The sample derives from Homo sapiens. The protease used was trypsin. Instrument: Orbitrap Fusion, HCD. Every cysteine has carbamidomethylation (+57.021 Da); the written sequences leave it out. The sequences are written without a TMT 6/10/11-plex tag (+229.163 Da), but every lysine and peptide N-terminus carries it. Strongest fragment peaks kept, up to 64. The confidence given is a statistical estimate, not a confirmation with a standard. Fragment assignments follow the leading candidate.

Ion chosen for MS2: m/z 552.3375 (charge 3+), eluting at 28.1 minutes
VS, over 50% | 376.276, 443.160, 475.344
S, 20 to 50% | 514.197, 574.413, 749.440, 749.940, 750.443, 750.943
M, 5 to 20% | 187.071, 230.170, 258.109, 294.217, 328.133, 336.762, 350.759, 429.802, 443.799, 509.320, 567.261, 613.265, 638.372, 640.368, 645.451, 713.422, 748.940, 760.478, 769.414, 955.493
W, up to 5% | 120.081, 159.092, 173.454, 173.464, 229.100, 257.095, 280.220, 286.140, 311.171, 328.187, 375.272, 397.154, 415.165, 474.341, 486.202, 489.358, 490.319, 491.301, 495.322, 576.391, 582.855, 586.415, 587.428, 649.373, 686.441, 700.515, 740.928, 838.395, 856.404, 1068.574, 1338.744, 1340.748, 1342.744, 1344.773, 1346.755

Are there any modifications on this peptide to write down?
Nope.

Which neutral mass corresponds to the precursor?
The neutral mass is 1653.991 Da, from (m/z − 1.00728) × 3.

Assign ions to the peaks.
376.276 (y1 +K), 491.301 (y2 +D), 638.372 (y3 +F), 769.414 (y4 +M), 955.493 (y5 +W), 1068.574 (y6 +I), 587.428 (b1 +K), 294.217 (b1++), 700.515 (b2 +I), 350.759 (b2++), 443.799 (b3++ +W), 509.320 (b4++ +M), 582.855 (b5++ +F), 640.368 (b6++ +D), 120.081 (imm(F)), 159.092 (imm(W)), 230.170 (cleaved tag)

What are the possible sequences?
KIWMFDK
Confidence: 99%

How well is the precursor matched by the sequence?
The mass error is +1.3 ppm, as the calculated m/z is 552.3368.

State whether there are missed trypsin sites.
1 missed: after K1.

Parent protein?
NAD-dependent malic enzyme, mitochondrial (ME2, P23368), residues 340 to 346.

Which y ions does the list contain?
y1, y2, y3, y4, y5 and y6.